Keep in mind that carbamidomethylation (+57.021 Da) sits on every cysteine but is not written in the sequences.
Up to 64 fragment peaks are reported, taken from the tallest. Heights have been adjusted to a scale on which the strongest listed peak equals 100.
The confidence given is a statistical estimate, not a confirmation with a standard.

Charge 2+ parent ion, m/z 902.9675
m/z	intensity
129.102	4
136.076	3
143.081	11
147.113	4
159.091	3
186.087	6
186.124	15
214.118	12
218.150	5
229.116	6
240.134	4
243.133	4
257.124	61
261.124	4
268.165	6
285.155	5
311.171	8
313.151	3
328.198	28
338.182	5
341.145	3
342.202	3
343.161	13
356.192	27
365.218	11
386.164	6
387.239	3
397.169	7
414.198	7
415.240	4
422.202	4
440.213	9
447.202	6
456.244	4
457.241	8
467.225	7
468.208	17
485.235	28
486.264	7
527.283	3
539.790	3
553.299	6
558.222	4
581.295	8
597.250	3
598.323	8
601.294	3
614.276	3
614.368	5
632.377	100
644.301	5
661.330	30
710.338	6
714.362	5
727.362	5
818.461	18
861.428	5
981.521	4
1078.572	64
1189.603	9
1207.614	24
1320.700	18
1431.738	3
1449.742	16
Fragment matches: 129.10 [y1-H2O]; 136.08 [imm. Y]; 143.08 [b2]; 147.11 [y1]; 159.09 [imm. W]; 186.09 [AN internal]; 186.12 [NV-CO internal]; 214.12 [NV internal]; 218.15 [y2]; 229.12 [VE internal]; 243.13 [EI internal]; 257.12 [b3]; 261.12 [PY internal]; 268.17 [PGL internal]; 285.16 [ANV internal]; 328.20 [a4]; 338.18 [b4-H2O]; 342.20 [VEI internal]; 343.16 [NVE internal]; 356.19 [b4]; 365.22 [y3]; 414.20 [ANVE internal]; 447.20 [PYW internal]; 456.24 [NVEI internal]; 457.24 [a5]; 467.23 [b5-H2O]; 468.21 [b5-NH3]; 485.24 [b5]; 539.79 [y9++]; 581.30 [b6-NH3]; 598.32 [b6]; 632.38 [y6]; 710.34 [b7-NH3]; 714.36 [PYWPGL internal]; 727.36 [b7]; 818.46 [y7]; 981.52 [y8]; 1078.57 [y9]; 1189.60 [y10-H2O]; 1207.61 [y10]; 1320.70 [y11]; 1431.74 [y12-H2O]; 1449.74 [y12]
Top candidate: AANVEIEPYWPGLFAK, almost certain, 99%
Mods: none; Theoretical neutral mass: 1803.9196 Da; Mass error: +0.5 ppm; Protein match: Large ribosomal subunit protein P1 (PSYICH_LOCUS11176, A0A9P0D725); Observed mass: 1803.920 Da

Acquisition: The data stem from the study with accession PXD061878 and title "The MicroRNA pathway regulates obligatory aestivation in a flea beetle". The analysed material came from Psylliodes chrysocephalus. Sample details: material: whole body, adult females (pool of 4). Protease for the digest: trypsin. Recorded with HCD fragmentation (instrument: Q Exactive).